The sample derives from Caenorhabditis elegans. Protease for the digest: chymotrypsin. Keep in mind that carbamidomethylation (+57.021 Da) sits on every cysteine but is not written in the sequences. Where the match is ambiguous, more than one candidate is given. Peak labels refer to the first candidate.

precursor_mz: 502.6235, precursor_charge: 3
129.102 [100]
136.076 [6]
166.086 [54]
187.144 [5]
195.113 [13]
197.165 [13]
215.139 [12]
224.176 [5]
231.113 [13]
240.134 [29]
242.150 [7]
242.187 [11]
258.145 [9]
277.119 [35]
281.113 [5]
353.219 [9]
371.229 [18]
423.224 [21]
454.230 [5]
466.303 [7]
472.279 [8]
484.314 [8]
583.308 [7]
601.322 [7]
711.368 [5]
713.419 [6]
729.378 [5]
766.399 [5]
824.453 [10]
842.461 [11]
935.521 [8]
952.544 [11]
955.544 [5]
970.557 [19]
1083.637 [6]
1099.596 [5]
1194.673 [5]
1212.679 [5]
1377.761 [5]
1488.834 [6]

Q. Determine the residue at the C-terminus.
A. F, that is, phenylalanine.

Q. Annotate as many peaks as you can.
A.
y1 +F	166.086
y3 +KE	423.224
y6 +ETI	766.399
y11	1377.761
b2 +KL	242.187
b3 +E	371.229
b8	970.557
b9 +I	1083.637
y2-18	277.119
b2-18	224.176
b3-18	353.219
b8-18	952.544
internal ETIK	472.279
internal LEKL	484.314

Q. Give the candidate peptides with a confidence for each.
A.
1. KLEKLQETIKEF | 95%

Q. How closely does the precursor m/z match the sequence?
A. Taking 502.6240 as the calculated m/z, the error equals -0.9 ppm.

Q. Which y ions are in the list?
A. y1, y3, y6 and y11.

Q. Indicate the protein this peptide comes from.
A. 26S proteasome non-ATPase regulatory subunit 6 (rpn-7, Q20585), residues 51 to 62.